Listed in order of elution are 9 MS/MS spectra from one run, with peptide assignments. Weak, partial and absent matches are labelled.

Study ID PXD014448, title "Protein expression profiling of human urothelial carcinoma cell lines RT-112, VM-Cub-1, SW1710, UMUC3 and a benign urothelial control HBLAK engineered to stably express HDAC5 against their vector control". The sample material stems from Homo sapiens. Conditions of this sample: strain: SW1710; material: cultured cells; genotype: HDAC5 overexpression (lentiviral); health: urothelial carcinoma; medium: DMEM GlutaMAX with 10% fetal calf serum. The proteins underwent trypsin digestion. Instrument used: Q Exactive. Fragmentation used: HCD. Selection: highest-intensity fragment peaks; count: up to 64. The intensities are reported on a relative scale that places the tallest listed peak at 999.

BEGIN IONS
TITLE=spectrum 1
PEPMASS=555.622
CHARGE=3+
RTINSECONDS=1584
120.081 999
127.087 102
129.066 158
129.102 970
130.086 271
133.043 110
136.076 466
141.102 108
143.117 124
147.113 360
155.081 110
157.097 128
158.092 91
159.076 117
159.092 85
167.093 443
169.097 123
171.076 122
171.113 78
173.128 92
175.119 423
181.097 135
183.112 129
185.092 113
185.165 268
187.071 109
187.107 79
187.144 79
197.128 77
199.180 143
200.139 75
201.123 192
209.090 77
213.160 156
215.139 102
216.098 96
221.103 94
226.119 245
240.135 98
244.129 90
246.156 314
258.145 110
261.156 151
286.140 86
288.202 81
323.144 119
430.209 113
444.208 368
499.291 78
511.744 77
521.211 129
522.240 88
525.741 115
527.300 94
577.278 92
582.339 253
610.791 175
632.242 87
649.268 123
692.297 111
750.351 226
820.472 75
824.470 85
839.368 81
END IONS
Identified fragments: y1-H2O 129.10, y1-NH3 130.09, imm Y 136.08, y1 147.11, a1 167.09, y2-NH3 244.13, y2 261.16, b2 323.14, b7²⁺ 444.21, b4 522.24, b8²⁺ 525.74, b10²⁺ 610.79, b6 750.35
Best match: (cam)-HQAQIDHYLGLANK
Est. probability: 60%
Other possibilities: H(cam)QAQIDHYLGLANK (prob. 10%); something else (prob. 30%)
The site of the modification is ambiguous.

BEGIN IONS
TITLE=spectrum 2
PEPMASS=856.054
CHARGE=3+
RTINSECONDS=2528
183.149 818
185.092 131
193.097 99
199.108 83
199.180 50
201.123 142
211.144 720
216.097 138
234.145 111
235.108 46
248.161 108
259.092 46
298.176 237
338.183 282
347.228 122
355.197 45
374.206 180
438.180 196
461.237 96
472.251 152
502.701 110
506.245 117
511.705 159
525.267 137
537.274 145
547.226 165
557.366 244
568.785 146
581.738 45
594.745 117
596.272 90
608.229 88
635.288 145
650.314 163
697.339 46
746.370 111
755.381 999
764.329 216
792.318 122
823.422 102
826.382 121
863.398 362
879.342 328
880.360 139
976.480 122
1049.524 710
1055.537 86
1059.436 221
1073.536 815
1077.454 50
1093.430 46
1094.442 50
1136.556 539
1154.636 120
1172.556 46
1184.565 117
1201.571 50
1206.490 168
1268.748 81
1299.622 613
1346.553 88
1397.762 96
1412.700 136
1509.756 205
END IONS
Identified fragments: y2 248.16, y4 506.25, y9²⁺ 537.27, y5 635.29, y6 764.33, y7 863.40, y8 976.48, y9 1073.54, y10-NH3 1184.57
Best match: (carb)-AAPEEHDSPTEASQPIVEEEETK
Est. probability: 30%
Other possibilities: something else (prob. 70%)

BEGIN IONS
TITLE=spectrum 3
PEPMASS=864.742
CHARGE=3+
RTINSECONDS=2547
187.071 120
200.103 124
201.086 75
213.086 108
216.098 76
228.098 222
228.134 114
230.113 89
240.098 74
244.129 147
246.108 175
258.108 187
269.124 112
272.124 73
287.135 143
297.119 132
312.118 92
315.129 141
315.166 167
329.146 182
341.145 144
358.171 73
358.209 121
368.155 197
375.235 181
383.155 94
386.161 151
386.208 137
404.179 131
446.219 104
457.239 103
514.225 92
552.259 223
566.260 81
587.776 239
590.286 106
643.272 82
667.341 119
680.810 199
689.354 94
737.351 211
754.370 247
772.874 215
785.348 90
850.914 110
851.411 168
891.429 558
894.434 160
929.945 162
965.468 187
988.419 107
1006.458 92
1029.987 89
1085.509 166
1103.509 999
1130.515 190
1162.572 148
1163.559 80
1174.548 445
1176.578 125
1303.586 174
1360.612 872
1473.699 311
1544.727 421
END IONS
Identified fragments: int. SAA 230.11, b2-NH3 240.10, b3-NH3 368.16, b4 514.23, y10²⁺ 587.78, y8 988.42, y18-H2O²⁺ 1029.99, y19²⁺ 1103.51, y10 1174.55, y11 1303.59
Best match: QQQEDMTILLSEVSAAC(cam)LHC(cam)EK with an M+2 precursor
Est. probability: 20%
Other possibilities: Q(deam)QQEDMTILLSEVSAAC(cam)LHC(cam)EK with an M+1 precursor (prob. 5%); something else (prob. 75%)
The extra dalton could be deamidation or an isotope peak.

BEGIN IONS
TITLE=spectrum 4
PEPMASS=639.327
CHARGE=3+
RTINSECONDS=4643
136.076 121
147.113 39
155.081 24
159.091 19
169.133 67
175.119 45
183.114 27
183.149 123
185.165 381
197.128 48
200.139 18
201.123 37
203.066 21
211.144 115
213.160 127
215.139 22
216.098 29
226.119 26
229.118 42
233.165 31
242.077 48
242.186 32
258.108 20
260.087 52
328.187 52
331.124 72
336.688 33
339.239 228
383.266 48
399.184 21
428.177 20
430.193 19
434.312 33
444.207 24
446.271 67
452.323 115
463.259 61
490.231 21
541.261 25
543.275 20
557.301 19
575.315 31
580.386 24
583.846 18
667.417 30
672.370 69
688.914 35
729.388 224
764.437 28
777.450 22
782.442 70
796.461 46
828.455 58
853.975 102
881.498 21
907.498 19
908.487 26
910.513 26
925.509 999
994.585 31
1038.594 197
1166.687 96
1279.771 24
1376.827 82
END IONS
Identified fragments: y1 147.11, y3-H2O²⁺ 159.09, int. PGA 226.12, y6²⁺ 336.69, b5 428.18, y8²⁺ 463.26, int. PGADVT 541.26, y6 672.37, y7 828.46, y8-H2O 907.50, y8-NH3 908.49, y8 925.51, y9 1038.59
Best match: SPGADVTC(cam)SLPRHLSTSK with an M+3 precursor
Est. probability: 70%
Other possibilities: something else (prob. 30%)

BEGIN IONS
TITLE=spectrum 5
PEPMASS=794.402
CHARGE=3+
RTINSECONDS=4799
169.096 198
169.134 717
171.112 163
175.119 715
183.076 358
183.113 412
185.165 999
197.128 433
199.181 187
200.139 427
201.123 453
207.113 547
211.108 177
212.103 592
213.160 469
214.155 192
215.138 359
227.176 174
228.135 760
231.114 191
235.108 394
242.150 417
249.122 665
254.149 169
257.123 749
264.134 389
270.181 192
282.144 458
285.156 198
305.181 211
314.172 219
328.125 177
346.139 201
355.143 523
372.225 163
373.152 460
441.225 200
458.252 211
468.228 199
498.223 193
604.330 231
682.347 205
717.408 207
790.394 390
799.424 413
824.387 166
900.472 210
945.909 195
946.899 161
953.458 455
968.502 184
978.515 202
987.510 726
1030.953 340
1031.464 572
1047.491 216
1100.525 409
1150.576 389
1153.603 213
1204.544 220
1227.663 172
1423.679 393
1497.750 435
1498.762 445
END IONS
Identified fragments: y4-NH3²⁺ 201.12, b2 257.12, y3 305.18, y6 604.33, y7 717.41, b15-NH3²⁺ 824.39, b9-H2O 953.46, y9 968.50, b10 1100.53, y14 1497.75, y14 iso1 1498.76
Best match: (cam)-AQTEGINISEEALNHLGEIGTK
Est. probability: 35%
Other possibilities: something else (prob. 65%)

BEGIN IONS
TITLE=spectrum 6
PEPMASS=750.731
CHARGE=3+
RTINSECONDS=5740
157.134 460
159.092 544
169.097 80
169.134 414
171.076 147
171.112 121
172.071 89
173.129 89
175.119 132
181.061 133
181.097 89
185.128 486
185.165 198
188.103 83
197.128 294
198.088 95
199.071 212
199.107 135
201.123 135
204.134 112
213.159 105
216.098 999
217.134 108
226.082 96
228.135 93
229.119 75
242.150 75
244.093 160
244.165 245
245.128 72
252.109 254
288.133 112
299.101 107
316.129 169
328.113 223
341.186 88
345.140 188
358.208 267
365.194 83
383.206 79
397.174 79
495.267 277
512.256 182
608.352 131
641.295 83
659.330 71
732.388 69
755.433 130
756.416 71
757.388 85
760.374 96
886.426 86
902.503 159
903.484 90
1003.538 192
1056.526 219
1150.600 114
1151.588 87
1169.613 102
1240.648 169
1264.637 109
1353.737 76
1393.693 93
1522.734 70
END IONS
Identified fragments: a2 157.13, imm W 159.09, b2 185.13, int. ALG 242.15, y13-H2O²⁺ 732.39, y6 757.39, y7 886.43, y9 1056.53, y10 1169.61, y11 1240.65, y12 1353.74
Best match: ALAPTWEQLALGLEH(cam)SETVK
Est. probability: 20%
Other possibilities: ALAPTWEQLALGLEHSETVK(cam) (prob. 15%); something else (prob. 65%)
The site of the modification is ambiguous.

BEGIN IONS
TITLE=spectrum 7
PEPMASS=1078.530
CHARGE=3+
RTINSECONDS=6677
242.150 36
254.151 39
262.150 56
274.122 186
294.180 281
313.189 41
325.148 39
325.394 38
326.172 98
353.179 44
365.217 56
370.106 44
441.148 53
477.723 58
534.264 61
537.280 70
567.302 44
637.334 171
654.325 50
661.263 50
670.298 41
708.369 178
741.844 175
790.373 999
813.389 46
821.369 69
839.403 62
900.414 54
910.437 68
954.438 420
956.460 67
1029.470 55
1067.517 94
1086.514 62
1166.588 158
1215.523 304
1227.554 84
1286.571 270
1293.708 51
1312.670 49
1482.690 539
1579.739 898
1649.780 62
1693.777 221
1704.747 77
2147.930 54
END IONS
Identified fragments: y2 262.15, b2 274.12, int. PPV 294.18, int. VVN 313.19, y5-NH3²⁺ 325.15, int. PPVA 365.22, y4 537.28, b5 567.30, b6 654.33, y13²⁺ 741.84, y14²⁺ 790.37, y6 813.39, b8 839.40, y7 900.41, b9 910.44, y8 1029.47, y10 1215.52, b12 1227.55, y11 1286.57, y13 1482.69, y14 1579.74, y15 1693.78
Best match: LC(cam)PPVSGQAAMDIVVNPPVAGEESFEQFSR with an M+2 precursor
Est. probability: 99%

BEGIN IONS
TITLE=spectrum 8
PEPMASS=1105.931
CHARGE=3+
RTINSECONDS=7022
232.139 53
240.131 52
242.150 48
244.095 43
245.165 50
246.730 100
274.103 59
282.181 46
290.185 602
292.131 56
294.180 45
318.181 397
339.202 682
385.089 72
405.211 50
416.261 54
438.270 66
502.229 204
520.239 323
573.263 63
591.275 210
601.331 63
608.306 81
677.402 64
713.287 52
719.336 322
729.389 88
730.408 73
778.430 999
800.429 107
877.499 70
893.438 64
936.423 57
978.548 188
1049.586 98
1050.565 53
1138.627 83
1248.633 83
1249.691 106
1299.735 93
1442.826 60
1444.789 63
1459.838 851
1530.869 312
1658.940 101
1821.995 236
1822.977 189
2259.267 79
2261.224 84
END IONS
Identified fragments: y2 232.14, int. LQ 242.15, int. SDA 274.10, int. APL 282.18, a2 290.19, int. YQ 292.13, b2 318.18, int. QPL 339.20, b3 405.21, y4 416.26, int. PLQV 438.27, b4-H2O 502.23, b4 520.24, b5-H2O 573.26, b5 591.28, int. PLQVY 601.33, int. PLQPLQ 677.40, b6 719.34, int. PLQVYQ 729.39, y7 778.43, y8 877.50, y9 978.55, y10 1049.59, y12 1249.69, y14-NH3 1442.83, y14 1459.84, y15 1530.87, y16 1658.94, y17 1822.00, y21 2259.27
Best match: (cam)-LFSDAQPLQPLQVYQAPLSLATVPHQALGR
Est. probability: 75%
Other possibilities: something else (prob. 25%)

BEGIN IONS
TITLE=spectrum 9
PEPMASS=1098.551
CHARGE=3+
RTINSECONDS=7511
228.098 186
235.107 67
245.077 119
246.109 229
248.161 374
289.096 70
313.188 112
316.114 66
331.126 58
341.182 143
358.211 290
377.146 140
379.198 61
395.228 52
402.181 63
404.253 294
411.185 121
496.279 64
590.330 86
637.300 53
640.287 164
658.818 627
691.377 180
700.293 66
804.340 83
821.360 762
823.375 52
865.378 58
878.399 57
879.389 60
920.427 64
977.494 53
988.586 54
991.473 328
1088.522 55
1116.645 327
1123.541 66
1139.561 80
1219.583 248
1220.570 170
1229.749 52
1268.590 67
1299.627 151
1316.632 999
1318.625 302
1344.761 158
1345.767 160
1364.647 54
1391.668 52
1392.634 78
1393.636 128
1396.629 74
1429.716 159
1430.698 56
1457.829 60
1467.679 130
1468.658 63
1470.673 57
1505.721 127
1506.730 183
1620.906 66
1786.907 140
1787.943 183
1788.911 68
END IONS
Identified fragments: int. ED 245.08, int. C(cam)Q 289.10, b3 316.11, int. PLF 358.21, int. TVPP 395.23, y6-H2O²⁺ 402.18, y6²⁺ 411.19, int. PPTTV 496.28, b11²⁺ 640.29, y11²⁺ 658.82, y6-NH3 804.34, y6 821.36, b8 878.40, y7 920.43, b9 991.47, y10 1219.58, y11 1316.63, a12 1364.65, b12 1392.63, b12 iso1 1393.64, y12 1429.72, b13 1505.72, b13 iso1 1506.73, y15 1786.91
Best match: AEDASKFELC(cam)QLLPLFLPPTTVPPEC(cam)YR with an M+2 precursor
Est. probability: 85%
Other possibilities: AEDASKFELC(cam)Q(deam)LLPLFLPPTTVPPEC(cam)YR with an M+1 precursor (prob. 5%)
The extra dalton could be deamidation or an isotope peak.